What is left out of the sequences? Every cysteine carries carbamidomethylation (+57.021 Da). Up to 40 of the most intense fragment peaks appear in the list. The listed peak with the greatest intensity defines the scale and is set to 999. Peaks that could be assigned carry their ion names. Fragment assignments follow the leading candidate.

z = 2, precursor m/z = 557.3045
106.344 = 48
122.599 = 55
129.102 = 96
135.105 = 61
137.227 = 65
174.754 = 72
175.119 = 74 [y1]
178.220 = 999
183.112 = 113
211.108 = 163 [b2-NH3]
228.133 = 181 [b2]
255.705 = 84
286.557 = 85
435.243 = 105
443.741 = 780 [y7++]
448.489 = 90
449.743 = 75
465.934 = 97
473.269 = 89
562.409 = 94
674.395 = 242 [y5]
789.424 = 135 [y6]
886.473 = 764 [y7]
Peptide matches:
* LNPDGK[GG]SIR (confidence 99%)
Modified residues: a diglycine remnant of ubiquitin on K6
Monoisotopic mass: 1112.5938 Da
Precursor mass error: +0.6 ppm
Bonds covered: 4 of 8
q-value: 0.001
Species: Homo sapiens
Precursor neutral mass: 1112.594 Da

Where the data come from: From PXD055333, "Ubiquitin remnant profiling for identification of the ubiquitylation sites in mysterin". Species of origin: Homo sapiens. Sample conditions: strain: HEK293T; material: cells; genotype: mysterin RING finger and ATPase mutant (H4014N/K2426A/K2775A) overexpression; extract: K-ε-GG ubiquitin remnant peptide enrichment. Peptides were produced with trypsin as the protease. Fragmentation by HCD; spectra measured on Orbitrap Fusion Lumos.